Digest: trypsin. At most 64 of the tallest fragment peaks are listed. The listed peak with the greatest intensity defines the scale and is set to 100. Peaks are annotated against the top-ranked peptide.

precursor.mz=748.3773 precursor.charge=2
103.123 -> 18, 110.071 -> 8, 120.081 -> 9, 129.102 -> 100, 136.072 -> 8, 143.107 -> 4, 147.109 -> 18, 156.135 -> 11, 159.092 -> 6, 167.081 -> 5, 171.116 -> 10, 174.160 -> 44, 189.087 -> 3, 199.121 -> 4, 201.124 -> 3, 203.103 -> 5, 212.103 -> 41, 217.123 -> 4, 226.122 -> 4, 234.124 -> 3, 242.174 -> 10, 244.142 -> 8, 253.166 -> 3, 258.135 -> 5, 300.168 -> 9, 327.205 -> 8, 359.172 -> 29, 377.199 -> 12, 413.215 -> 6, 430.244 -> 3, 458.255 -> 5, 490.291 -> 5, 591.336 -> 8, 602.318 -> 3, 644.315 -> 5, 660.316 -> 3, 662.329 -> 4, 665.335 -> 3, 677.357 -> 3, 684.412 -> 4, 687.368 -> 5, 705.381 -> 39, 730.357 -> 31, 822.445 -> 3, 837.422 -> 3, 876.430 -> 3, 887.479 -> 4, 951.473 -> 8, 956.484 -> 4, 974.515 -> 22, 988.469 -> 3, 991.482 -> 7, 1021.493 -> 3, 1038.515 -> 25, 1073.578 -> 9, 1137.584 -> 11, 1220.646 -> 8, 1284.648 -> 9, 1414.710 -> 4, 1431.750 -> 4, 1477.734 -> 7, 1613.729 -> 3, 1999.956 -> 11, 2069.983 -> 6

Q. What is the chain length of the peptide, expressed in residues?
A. Peptide length = 13 residues.

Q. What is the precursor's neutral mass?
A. Neutral mass: 1494.740 Da; formula: (m/z − 1.00728) × 2.

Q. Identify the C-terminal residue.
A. Lysine, i.e. K.

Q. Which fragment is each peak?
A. imm F at 120.08, y1-H2O at 129.10, b2 at 212.10, b3 at 359.17, y3 at 377.20, y4 at 490.29, y5 at 591.34, y8-CH4SO at 887.48, y8 at 951.47, y9-CH4SO at 974.52, b9-H2O at 988.47, y9-NH3 at 1021.49, y9 at 1038.52, y10-CH4SO at 1073.58, y10 at 1137.58, y11-CH4SO at 1220.65, y11 at 1284.65

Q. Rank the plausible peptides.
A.
1. PNFVSNM(+15.99)VTITEK (confidence 0.99)

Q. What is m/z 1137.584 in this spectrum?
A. m/z 1137.584 corresponds to y10, i.e. the last 10 residues (VSNMVTITEK), charge 1+.

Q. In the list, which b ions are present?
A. b2 and b3.

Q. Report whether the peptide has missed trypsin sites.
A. No, none.

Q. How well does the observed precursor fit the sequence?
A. Since the calculated m/z is 748.3767, the error works out to +0.8 ppm.